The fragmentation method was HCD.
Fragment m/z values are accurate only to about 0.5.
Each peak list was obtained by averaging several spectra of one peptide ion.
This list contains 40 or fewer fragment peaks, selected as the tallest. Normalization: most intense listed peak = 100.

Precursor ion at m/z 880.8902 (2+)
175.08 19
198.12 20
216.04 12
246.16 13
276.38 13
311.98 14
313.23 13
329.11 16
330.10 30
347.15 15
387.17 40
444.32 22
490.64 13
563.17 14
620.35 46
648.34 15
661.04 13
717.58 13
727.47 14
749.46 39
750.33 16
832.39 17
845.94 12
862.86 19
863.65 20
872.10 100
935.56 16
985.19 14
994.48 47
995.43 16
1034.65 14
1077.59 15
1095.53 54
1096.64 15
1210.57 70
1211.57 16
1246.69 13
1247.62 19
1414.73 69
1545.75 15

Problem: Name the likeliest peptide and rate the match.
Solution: QSMGFDTNMEGGFLAR
Est. probability: 99%
Also possible: nothing close

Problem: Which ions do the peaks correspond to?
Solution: 175.08 -> y1, 198.12 -> b2-H2O, 216.04 -> b2, 246.16 -> y2, 329.11 -> b3-H2O, 330.10 -> b3-NH3, 347.15 -> b3, 387.17 -> b4-NH3, 620.35 -> y6, 648.34 -> b6-H2O, 749.46 -> y7, 872.10 -> prec-H2O++, 994.48 -> y9, 995.43 -> y9 13C, 1077.59 -> y10-H2O, 1095.53 -> y10, 1096.64 -> y10 13C, 1210.57 -> y11, 1211.57 -> y11 13C, 1414.73 -> y13, 1545.75 -> y14